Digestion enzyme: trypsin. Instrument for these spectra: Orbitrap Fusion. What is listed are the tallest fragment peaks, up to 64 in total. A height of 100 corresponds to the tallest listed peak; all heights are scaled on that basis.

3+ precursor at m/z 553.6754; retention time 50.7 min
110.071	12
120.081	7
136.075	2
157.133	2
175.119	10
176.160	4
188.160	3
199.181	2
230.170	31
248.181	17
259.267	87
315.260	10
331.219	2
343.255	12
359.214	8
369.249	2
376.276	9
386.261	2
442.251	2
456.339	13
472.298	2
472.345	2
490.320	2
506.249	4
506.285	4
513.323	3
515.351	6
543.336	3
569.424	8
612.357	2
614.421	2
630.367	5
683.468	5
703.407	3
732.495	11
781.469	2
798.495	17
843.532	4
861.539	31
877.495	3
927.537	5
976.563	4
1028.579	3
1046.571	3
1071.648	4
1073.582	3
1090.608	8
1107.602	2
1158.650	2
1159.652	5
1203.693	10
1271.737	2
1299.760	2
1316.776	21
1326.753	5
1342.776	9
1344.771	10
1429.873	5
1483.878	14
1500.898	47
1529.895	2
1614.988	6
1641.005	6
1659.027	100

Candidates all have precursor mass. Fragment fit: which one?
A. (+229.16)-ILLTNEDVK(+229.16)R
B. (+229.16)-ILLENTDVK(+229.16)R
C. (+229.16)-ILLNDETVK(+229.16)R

Candidate C, (+229.16)-ILLNDETVK(+229.16)R. Count of matched b and y ions: 8 for A, 8 for B and 14 for C.

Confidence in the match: 0.90
Assigned peaks: 175.119 is y1 | 230.170 is cleaved tag | 315.260 is a1 | 343.255 is b1 | 456.339 is b2 | 515.351 is y2-NH3 | 569.424 is b3 | 614.421 is y3-NH3 | 683.468 is b4 | 732.495 is y4 | 781.469 is b5-NH3 | 798.495 is b5 | 843.532 is y5-H2O | 861.539 is y5 | 927.537 is b6 | 976.563 is y6 | 1028.579 is b7 | 1073.582 is y7-NH3 | 1090.608 is y7 | 1203.693 is y8 | 1299.760 is y9-NH3 | 1316.776 is y9 | 1659.027 is prec